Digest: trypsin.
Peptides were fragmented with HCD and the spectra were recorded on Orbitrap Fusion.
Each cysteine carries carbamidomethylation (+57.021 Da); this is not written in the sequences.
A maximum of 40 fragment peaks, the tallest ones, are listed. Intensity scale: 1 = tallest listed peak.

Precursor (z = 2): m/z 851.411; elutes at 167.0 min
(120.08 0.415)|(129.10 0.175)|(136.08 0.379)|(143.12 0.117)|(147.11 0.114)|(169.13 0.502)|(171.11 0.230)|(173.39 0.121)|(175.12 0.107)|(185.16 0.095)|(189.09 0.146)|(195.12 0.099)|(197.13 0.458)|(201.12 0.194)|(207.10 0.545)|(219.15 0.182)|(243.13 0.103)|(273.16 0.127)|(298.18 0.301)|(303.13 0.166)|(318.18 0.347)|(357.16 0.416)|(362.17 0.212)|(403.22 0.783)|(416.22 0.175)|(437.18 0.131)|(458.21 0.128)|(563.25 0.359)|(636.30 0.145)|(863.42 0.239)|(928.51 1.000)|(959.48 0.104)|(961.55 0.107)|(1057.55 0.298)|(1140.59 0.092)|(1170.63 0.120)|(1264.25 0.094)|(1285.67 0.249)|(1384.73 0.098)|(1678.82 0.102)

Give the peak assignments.
207.10 y2 +TS, 403.22 y4 +PV, 563.25 y5 +C, 303.13 b3 +SSQ, 416.22 b4 +L, 636.30 b6 +GY, 863.42 b8 +NL, 189.09 y2-H2O, 959.48 b9-NH3, 298.18 PVT internal, 357.16 CPV internal, 437.18 LYC internal, 458.21 CPVT internal, 136.08 Y immonium

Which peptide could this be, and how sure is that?
1. SSQLGYNLLYCPVTS (0.99)